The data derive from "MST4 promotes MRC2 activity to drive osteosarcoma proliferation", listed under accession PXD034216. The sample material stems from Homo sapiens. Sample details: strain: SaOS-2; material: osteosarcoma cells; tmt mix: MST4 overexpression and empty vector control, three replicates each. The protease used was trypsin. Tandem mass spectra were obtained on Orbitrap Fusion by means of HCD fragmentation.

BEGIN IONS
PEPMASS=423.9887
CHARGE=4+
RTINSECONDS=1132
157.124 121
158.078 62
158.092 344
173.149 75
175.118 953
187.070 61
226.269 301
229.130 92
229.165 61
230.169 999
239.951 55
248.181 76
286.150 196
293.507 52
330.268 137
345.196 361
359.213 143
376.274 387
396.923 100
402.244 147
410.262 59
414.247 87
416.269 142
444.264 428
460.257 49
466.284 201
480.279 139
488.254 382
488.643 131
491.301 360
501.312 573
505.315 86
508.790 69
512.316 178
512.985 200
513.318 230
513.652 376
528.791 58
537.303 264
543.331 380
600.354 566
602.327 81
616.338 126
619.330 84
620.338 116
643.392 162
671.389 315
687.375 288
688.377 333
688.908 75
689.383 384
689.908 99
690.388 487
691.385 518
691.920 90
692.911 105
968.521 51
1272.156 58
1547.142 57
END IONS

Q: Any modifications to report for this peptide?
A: Yes; a TMT 6/10/11-plex tag on the N-terminus, a TMT 6/10/11-plex tag on K4 and a TMT 6/10/11-plex tag on K9.

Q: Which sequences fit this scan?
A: [TMT6plex]-EENK[TMT6plex]GGEDK[TMT6plex]
Reliability: near certain

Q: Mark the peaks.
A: 230.17 is whole tag, 376.27 is y1, 488.25 is b2, 491.30 is y2, 537.30 is b6²⁺, 359.21 is b1, 480.28 is b4²⁺, 620.34 is y3, 602.33 is y3-H2O, 508.79 is b5²⁺, 528.79 is b6-NH3²⁺, 460.26 is a2

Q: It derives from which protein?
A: 14-3-3 protein epsilon (YWHAE, P62258), residues 70 to 78.

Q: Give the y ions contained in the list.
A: y1, y2 and y3.